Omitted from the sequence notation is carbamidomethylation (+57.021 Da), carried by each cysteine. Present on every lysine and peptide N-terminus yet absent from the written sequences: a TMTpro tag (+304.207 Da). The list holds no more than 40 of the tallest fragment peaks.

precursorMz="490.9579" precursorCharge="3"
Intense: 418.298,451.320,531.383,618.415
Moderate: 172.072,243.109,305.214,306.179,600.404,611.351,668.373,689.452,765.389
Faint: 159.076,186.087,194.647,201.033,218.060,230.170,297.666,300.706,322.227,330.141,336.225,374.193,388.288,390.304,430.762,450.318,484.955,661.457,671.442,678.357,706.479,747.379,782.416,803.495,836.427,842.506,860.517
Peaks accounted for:
| m/z | ion |
|---|---|
| 451.320 | y1 |
| 618.415 | b3 |
| 418.298 | b1 |
| 531.383 | b2 |
| 600.404 | b3-H2O |
| 689.452 | b4 |
| 668.373 | y3 |
| 611.351 | y2 |
| 243.109 | int(ANG) |
| 172.072 | int(NG) |
| 765.389 | y4-NH3 |
| 306.179 | y2 2+ |
| 305.214 | whole tag |
| 803.495 | b5 |
| 390.304 | a1 |
| 860.517 | b6 |
| 671.442 | b4-H2O |
| 330.141 | int(SANG) |
| 159.076 | int(SA) |
| 782.416 | y4 |
| 842.506 | b6-H2O |
| 186.087 | int(AN) |
| 661.457 | a4 |
| 297.666 | y2-NH3 2+ |
| 836.427 | y5-NH3 |
| 218.060 | int(GC) |
| 484.955 | p-H2O 3+ |
First choice: IISANGCK
Confidence: 99%
Monoisotopic mass: 1469.8521 Da; Mass error: -0.2 ppm; Share of listed intensity explained: 89%; Bonds covered: 7 of 7; Protein match: Sodium/potassium-transporting ATPase subunit alpha-1 (Atp1a1, Q8VDN2); Residues: 205-212; Species: Mus musculus

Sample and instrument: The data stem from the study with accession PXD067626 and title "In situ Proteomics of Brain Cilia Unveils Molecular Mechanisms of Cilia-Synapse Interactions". The sample is from Mus musculus. Digestion of the proteins employed trypsin. Ion dissociation was performed by HCD.